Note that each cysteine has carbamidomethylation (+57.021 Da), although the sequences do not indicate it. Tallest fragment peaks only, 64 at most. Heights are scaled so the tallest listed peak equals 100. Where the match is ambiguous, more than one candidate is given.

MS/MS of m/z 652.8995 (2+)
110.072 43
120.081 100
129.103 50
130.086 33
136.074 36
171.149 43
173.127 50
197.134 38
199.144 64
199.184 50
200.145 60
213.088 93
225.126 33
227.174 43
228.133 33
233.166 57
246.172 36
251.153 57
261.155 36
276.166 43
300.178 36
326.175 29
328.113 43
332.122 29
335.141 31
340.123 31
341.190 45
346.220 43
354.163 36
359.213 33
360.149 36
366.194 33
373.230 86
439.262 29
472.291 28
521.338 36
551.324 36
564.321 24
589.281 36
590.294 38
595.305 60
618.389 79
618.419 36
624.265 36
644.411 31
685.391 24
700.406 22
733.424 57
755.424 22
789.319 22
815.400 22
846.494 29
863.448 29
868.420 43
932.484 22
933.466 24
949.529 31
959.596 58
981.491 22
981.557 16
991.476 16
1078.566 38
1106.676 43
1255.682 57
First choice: VVFLIDPFKVK
Posterior probability: 0.99
Chemical formula: C66H105N13O14
Cleavages seen: 6 of 10
Organism: Mus musculus
Annotated peaks:
120.081: immonium F
618.389: y5
199.144: b2
959.596: y8
733.424: y6
129.103: y1-H2O
171.149: a2
1106.676: y9
521.338: y4
130.086: y1-NH3
846.494: y7
472.291: internal PFKV

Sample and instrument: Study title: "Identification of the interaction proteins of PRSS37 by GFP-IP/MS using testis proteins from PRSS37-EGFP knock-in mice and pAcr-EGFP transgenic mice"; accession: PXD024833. This sample is of Mus musculus origin. The study seeks interaction partners of the testis serine protease PRSS37. GFP immunoprecipitations from testis lysates of PRSS37-EGFP knock-in heterozygous mice (three) were compared with those from pAcr-EGFP transgenic mice (three), which served as negative controls for nonspecific binding to anti-GFP beads. Recorded for this sample: material: testis; genotype: PRSS37-EGFP knock-in heterozygous; extract: anti-GFP immunoprecipitation. Peptides were generated by digestion with trypsin. Instrument = TripleTOF 5600.